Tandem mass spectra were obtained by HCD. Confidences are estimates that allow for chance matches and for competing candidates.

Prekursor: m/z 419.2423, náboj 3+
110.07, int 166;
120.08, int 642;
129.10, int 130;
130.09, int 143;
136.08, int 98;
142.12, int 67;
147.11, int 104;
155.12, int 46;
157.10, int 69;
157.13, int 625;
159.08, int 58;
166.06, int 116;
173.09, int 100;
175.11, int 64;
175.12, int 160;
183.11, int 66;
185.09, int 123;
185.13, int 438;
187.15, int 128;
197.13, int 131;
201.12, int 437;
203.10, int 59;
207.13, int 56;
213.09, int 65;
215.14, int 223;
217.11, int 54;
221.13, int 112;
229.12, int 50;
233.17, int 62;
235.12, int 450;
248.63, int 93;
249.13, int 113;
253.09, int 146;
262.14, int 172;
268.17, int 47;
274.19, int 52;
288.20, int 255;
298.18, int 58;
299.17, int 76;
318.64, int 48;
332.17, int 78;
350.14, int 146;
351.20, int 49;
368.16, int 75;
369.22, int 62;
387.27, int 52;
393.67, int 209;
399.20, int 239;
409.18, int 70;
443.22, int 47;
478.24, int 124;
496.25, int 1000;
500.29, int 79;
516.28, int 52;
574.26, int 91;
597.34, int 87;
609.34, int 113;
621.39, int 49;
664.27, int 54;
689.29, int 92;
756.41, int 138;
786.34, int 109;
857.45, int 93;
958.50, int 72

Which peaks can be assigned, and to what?
147.11 is y1, 262.14 is y2, 399.20 is y3, 496.25 is y4, 248.63 is y4(2+), 609.34 is y5, 756.41 is y6, 857.45 is y7, 958.50 is y8, 185.13 is b2, 129.10 is y1-18, 130.09 is y1-17, 478.24 is y4-18, 157.13 is a2, 175.11 is internal TT-28, 185.09 is internal TT-18, 187.15 is internal LT-28, 197.13 is internal LT-18, 203.10 is internal TT, 207.13 is internal PH-28, 215.14 is internal LT, 221.13 is internal TF-28, 235.12 is internal PH, 249.13 is internal TF, 253.09 is internal HD, 110.07 is immonium H, 120.08 is immonium F

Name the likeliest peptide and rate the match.
IALTTFIPHDK
Match confidence: confident
Lower-ranked matches: -

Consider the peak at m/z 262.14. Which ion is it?
The signal at m/z 262.14 is annotated y2: the last 2 residues (DK), charge 1+.

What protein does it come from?
Glycogen debranching enzyme (AGL, P35573), residues 352 to 362.